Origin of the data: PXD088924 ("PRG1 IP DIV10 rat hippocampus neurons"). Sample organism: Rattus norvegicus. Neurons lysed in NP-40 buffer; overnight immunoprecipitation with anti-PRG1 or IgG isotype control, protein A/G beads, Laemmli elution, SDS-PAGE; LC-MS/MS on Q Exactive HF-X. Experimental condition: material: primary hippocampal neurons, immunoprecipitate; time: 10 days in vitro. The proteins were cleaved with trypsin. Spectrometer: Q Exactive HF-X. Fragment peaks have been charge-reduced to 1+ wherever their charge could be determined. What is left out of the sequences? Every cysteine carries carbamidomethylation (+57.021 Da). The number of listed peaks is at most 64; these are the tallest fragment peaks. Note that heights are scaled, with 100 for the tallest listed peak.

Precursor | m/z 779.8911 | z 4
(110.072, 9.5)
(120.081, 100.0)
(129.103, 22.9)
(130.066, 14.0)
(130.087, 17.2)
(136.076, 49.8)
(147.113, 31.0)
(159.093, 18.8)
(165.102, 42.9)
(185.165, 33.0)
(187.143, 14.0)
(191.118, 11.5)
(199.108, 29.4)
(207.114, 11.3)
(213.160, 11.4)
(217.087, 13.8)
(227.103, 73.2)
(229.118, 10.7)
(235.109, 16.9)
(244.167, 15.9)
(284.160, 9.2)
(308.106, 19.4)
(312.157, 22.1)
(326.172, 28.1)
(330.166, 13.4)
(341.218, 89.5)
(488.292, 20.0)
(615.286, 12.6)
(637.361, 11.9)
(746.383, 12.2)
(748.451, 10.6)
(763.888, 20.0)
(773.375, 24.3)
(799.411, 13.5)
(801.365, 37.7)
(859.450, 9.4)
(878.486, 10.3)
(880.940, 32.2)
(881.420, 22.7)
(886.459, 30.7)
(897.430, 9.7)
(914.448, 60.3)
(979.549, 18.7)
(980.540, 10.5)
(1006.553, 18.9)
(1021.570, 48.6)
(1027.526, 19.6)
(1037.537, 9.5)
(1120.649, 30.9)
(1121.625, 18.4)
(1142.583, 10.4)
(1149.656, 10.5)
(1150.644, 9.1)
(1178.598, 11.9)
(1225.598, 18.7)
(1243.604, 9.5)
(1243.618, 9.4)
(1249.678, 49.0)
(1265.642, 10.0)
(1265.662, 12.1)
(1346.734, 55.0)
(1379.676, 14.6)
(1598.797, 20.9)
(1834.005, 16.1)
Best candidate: NTDRQWLIDTLYAFNSGDVDRFQTLK
Probability: 99%
Mods: none | Elemental formula: C139H210N38O44 | Calculated monoisotopic mass: 3115.5363 Da | Error: -0.3 ppm | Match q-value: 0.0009 | Protein's organism: Rattus norvegicus
Peak annotations:
(110.072, 9.5) unknown
(120.081, 100.0) F immonium
(129.103, 22.9) y1-18
(130.066, 14.0) unknown
(130.087, 17.2) y1-17
(136.076, 49.8) Y immonium
(147.113, 31.0) y1
(159.093, 18.8) W immonium
(165.102, 42.9) unknown
(185.165, 33.0) unknown
(187.143, 14.0) unknown
(191.118, 11.5) unknown
(199.108, 29.4) unknown
(207.114, 11.3) unknown
(213.160, 11.4) unknown
(217.087, 13.8) unknown
(227.103, 73.2) unknown
(229.118, 10.7) unknown
(235.109, 16.9) b4-18^2+
(244.167, 15.9) unknown
(284.160, 9.2) unknown
(308.106, 19.4) unknown
(312.157, 22.1) IDT-18 internal
(326.172, 28.1) unknown
(330.166, 13.4) IDT internal
(341.218, 89.5) unknown
(488.292, 20.0) unknown
(615.286, 12.6) b5
(637.361, 11.9) unknown
(746.383, 12.2) unknown
(748.451, 10.6) unknown
(763.888, 20.0) y13^2+
(773.375, 24.3) unknown
(799.411, 13.5) y14^2+
(801.365, 37.7) b6
(859.450, 9.4) unknown
(878.486, 10.3) unknown
(880.940, 32.2) y15^2+
(881.420, 22.7) unknown
(886.459, 30.7) a7
(897.430, 9.7) b7-17
(914.448, 60.3) b7
(979.549, 18.7) unknown
(980.540, 10.5) unknown
(1006.553, 18.9) y8
(1021.570, 48.6) unknown
(1027.526, 19.6) b8
(1037.537, 9.5) unknown
(1120.649, 30.9) unknown
(1121.625, 18.4) unknown
(1142.583, 10.4) unknown
(1149.656, 10.5) unknown
(1150.644, 9.1) unknown
(1178.598, 11.9) y10
(1225.598, 18.7) b10-18
(1243.604, 9.5) b10
(1243.618, 9.4) unknown
(1249.678, 49.0) unknown
(1265.642, 10.0) y11
(1265.662, 12.1) unknown
(1346.734, 55.0) unknown
(1379.676, 14.6) y12
(1598.797, 20.9) unknown
(1834.005, 16.1) unknown